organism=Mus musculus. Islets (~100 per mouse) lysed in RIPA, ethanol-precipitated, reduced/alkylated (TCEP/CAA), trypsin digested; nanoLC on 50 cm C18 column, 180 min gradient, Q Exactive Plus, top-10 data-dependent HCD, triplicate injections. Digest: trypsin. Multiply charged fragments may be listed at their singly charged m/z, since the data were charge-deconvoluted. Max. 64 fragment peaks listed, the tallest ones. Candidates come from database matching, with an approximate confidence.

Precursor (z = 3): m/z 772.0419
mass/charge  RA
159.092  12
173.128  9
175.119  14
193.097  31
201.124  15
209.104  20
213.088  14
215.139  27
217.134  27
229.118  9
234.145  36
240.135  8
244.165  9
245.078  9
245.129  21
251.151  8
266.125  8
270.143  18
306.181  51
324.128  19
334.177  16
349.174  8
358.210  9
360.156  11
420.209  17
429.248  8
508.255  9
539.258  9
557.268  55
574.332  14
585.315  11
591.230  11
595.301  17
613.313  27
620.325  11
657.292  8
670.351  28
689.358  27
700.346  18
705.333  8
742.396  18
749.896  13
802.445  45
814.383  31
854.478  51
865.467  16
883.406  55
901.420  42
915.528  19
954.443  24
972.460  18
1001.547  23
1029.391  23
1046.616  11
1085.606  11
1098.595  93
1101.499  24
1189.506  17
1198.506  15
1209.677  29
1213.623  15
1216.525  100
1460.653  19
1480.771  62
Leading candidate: [Carbamidomethyl]-AHFSISNSAEDPFIAIHADSK (0.30); AH[Carbamidomethyl]FSISNSAEDPFIAIHADSK (0.25)
Observed mass: 2313.104 Da
Peaks accounted for (best match):
173.128,internal SI-28
201.124,internal SI
209.104,internal HA
213.088,internal DP
217.134,internal PF-28
234.145,y2
245.078,internal ED
245.129,internal PF
251.151,internal IH
266.125,b2
324.128,internal HAD
349.174,y3
358.210,internal PFI
360.156,internal DPF
420.209,y4
429.248,internal PFIA
539.258,y5-18
557.268,y5
585.315,a5
595.301,b5-18
613.313,b5
657.292,b12(2+)
670.351,y6
700.346,b6
814.383,b7
854.478,y8
883.406,b8-18
901.420,b8
954.443,b9-18
972.460,b9
1001.547,y9
1098.595,y10
1101.499,b10
1198.506,b11-18
1213.623,y11
1216.525,b11
1460.653,b13